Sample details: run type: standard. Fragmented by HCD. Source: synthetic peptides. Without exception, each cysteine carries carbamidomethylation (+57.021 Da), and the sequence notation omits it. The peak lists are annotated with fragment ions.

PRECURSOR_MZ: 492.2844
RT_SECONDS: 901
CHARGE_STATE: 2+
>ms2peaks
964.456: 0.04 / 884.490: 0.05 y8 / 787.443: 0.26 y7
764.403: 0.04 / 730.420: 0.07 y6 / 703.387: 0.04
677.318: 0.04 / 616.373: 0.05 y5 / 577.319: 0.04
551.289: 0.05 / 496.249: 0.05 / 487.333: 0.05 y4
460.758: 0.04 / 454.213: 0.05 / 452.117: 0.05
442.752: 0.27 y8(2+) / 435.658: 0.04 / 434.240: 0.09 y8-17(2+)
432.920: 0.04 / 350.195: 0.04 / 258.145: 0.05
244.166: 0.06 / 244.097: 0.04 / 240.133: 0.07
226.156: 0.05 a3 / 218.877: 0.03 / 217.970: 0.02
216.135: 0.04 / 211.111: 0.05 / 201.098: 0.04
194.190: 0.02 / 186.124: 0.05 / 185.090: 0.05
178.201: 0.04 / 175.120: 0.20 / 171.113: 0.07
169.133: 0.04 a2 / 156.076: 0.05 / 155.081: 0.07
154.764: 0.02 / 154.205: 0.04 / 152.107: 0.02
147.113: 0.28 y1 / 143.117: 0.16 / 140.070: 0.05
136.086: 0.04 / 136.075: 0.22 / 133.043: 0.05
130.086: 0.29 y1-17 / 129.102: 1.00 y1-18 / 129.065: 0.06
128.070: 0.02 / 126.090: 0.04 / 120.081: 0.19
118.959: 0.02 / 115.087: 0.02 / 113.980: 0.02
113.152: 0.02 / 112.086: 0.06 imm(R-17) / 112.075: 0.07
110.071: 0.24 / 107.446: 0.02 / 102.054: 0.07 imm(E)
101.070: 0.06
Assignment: VPGNEARLK (confidence 0.99)
Molecular formula: C42H74N14O13 | Theoretical neutral mass: 982.5560 Da | Error: -1.8 ppm | Share of listed intensity explained: 47% | Bonds covered: 6 of 8 | Measured neutral mass: 982.554 Da | Stretches of unproven order: A6-L8